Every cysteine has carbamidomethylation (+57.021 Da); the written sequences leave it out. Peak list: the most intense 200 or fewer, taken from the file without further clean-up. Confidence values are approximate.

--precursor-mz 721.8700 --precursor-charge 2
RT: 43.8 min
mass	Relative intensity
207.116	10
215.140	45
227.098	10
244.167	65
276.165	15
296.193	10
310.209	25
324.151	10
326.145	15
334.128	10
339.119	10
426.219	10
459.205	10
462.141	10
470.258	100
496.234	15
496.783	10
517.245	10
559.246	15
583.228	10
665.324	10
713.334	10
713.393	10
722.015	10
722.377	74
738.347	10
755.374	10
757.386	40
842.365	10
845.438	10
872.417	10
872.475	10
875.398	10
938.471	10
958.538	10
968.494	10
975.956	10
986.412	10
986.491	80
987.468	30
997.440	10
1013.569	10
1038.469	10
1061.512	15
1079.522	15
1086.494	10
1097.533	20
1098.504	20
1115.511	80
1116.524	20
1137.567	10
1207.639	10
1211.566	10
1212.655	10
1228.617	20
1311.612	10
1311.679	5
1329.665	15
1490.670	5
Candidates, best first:
1. ITIENDSSLPEPK, confident, 99%
Intensity explained: 47%
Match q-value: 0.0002
From protein: Asparagine--tRNA ligase, cytoplasmic (GSONMT00022966001, A0A060XZ88)
Residues: 112-124
Peak assignments: 470.258 [y4], 1115.511 [y10], 986.491 [y9], 244.167 [y2], 215.140 [b2], 310.209 [b3-H2O], 1228.617 [y11], 1097.533 [y10-H2O], 1098.504 [y10-NH3], 1116.524 [y10 M+1], 1329.665 [y12], 665.324 [y12(2+)], 755.374 [b7-H2O], 1211.566 [y11-NH3]

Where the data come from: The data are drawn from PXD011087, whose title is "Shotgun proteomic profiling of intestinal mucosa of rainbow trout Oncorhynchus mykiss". Source species: Oncorhynchus mykiss. Conditions of this sample: material: posterior intestinal mucosa; treatment: Yersinia ruckeri biotype 1 (CSF007-82) bath exposure; time: 3 days post exposure; extract: FASP tryptic digest. Enzyme: trypsin. Measurements were performed with TripleTOF 5600 as the instrument.